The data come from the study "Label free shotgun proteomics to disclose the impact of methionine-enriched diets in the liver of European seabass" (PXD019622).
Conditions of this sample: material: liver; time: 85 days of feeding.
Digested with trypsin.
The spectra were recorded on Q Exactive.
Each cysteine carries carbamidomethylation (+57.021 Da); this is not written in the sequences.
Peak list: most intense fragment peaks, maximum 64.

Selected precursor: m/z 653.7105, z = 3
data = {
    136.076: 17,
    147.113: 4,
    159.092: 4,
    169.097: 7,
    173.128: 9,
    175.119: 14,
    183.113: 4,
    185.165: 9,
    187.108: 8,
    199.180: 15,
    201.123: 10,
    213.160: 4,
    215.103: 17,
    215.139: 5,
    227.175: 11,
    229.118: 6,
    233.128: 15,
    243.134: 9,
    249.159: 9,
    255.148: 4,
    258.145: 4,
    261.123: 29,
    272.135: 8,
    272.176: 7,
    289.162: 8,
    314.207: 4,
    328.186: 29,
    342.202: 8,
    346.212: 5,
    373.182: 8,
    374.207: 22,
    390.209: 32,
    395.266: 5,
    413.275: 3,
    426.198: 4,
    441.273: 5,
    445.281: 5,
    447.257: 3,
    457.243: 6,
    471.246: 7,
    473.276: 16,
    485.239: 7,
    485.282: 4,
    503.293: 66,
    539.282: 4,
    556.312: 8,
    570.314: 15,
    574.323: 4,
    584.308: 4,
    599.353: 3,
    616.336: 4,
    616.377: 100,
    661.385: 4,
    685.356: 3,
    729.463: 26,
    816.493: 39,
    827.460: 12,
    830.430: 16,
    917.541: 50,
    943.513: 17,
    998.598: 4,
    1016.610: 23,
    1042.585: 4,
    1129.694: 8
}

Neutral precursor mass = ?
Result 1958.110 Da; calc: (m/z − 1.00728) × 3.

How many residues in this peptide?
Number of residues: 17.

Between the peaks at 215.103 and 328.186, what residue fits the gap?
The difference is 113.083, which corresponds to leucine or isoleucine (L/I), residue mass 113.084.

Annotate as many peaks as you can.
136.08 is immonium Y, 173.13 is internal-VT-CO, 175.12 is y1, 183.11 is internal-VT-H2O, 185.17 is internal-IV-CO, 187.11 is a2, 199.18 is internal-LL-CO, 201.12 is internal-VT, 213.16 is internal-IV, 215.10 is b2, 215.14 is internal-IT, 227.18 is internal-LL, 229.12 is internal-DL, 233.13 is internal-PY-CO, 243.13 is internal-LE, 261.12 is internal-PY, 272.14 is y2-NH3, 289.16 is y2, 314.21 is internal-IVT, 328.19 is b3, 342.20 is internal-DLL, 373.18 is y3-NH3, 374.21 is internal-PYI, 390.21 is y3, 413.28 is a4, 441.27 is b4, 471.25 is internal-DLLE, 473.28 is internal-PYIV, 485.28 is y4-H2O, 503.29 is y4, 570.31 is b5, 574.32 is internal-PYIVT, 599.35 is y5-NH3, 616.38 is y5, 729.46 is y6, 816.49 is y7, 830.43 is b7, 917.54 is y8, 943.51 is b8, 998.60 is y9-H2O, 1016.61 is y9, 1042.59 is b9, 1129.69 is y10

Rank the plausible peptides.
VDLLEPYIVTSIIITNR (prob. 0.99)